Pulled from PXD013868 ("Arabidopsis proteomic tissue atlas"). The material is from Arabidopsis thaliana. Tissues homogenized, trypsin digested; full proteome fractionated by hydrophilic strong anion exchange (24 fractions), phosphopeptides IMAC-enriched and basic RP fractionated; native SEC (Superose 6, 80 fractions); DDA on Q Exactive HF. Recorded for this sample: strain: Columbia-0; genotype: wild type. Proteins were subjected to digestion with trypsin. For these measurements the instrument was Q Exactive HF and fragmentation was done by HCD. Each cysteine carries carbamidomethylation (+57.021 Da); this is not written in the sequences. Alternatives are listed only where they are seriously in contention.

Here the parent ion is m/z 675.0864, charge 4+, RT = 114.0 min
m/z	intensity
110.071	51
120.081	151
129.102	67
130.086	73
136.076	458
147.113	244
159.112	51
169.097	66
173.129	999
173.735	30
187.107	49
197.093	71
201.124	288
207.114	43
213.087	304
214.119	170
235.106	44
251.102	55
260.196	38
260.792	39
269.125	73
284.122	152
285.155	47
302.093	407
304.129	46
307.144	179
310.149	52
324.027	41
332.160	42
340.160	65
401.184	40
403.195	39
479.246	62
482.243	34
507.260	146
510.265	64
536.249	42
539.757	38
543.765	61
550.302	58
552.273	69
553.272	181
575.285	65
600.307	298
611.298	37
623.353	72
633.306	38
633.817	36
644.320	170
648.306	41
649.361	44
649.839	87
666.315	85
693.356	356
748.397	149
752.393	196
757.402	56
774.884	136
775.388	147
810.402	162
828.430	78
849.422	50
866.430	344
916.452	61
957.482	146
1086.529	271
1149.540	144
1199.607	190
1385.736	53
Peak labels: 147.113: y1, 307.144: y2, 507.260: y4, 644.320: y5, 757.402: y6, 828.430: y7, 957.482: y8, 479.246: y8^2, 1086.529: y9, 543.765: y9^2, 1199.607: y10, 600.307: y10^2, 649.839: y11^2, 1385.736: y12, 693.356: y12^2, 774.884: y13^2, 810.402: y14^2, 916.452: y16^2, 611.298: y16^3, 201.124: b2, 510.265: b5, 623.353: b6, 752.393: b7, 866.430: b8, 482.243: b9^2, 539.757: b10^2, 1149.540: b11, 575.285: b11^2, 129.102: y1-H2O, 130.086: y1-NH3, 403.195: y3-NH3, 849.422: b8-NH3, 648.306: b12-NH3^2, 173.129: a2, 159.112: int(SV-CO), 169.097: int(SV-H2O), 187.107: int(SV), 207.114: int(AY-CO), 213.087: int(PD), 235.106: int(AY), 251.102: int(YS), 284.122: int(PDA), 310.149: int(ATH), 110.071: immonium H, 136.076: immonium Y, 775.388: y13^2 13C
Ranked matches:
1. SLATHLENPDAYSVIEEALHSICK, 0.99
Chemical formula: C117H185N31O40S; Monoisotopic mass: 2696.3116 Da; Share of listed intensity explained: 78%; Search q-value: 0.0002